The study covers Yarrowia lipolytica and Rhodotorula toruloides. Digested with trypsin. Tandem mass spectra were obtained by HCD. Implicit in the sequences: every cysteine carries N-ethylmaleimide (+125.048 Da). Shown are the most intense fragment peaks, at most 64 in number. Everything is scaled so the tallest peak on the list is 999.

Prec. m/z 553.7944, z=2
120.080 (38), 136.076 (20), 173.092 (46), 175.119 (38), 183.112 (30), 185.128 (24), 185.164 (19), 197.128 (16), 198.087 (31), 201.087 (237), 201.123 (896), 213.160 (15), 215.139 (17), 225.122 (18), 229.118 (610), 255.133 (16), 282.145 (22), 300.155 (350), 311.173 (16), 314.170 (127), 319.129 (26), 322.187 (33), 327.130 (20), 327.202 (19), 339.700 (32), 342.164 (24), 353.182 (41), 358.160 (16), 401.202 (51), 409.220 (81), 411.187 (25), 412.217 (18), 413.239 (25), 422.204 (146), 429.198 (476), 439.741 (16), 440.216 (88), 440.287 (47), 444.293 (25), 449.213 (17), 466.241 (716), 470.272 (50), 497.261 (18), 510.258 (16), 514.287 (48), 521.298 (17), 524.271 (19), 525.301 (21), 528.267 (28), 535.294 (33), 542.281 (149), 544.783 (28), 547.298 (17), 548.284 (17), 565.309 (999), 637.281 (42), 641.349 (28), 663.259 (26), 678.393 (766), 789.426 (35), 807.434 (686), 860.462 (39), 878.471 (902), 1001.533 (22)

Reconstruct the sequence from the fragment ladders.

In neutral form, the 2+ precursor at m/z 553.7944 has a mass of 1105.574 Da.

Beginning at water plus a proton (19.018), read the y ions from the C-terminus:
y1 175.119: +156.101 = R
y2 322.187: +147.068 = F
y3 409.220: +87.033 = S
y4 466.241: +57.021 = G
y5 565.309: +99.068 = V
y6 678.393: +113.084 = L/I
y7 807.434: +129.041 = E
y8 878.471: +71.037 = A
Between the last y ion and the whole peptide (MH+): 228.11 = tentatively D + L/I, or E + V, or M + P, order unknown

The b ladder begins at 1.007 (a proton) and is read from the N-terminus:
b2 229.118: +228.111 = tentatively D + L/I, or E + V, or M + P, order unknown
b3 300.155: +71.037 = A
b4 429.198: +129.043 = E
b5 542.281: +113.083 = L/I
b6 641.349: +99.068 = V

From these steps alone: <228.111>AELVGSFR. L stands for leucine or isoleucine, which have the same mass.

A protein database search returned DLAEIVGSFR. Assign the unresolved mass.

228.111 Da is DL, whose residues add up to 228.111.
Total: 1105.577 Da calculated, 1105.574 Da from the precursor.

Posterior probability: 99%
Annotation:
ion	m/z
y5+	565.309
y8+	878.471
a2+	201.123
y6+	678.393
y4+	466.241
y7+	807.434
b2+	229.118
b4+	429.198
b3+	300.155
int. AE	201.087
b5+	542.281
int. LAE	314.170
y3+	409.220
a4+	401.202
a5+	514.287
int. AE-CO	173.092
y8-H2O+	860.462
y1+	175.119
F immonium	120.080
y7-H2O+	789.426
y2+	322.187
y6++	339.700
b6+	641.349
b4-H2O+	411.187
int. AEIV	413.239
int. LA	185.128
b3-H2O+	282.145
int. IV-CO	185.164
b5-H2O+	524.271
y4-NH3+	449.213
y5-H2O+	547.298
y5-NH3+	548.284
y8++	439.741
int. IV	213.160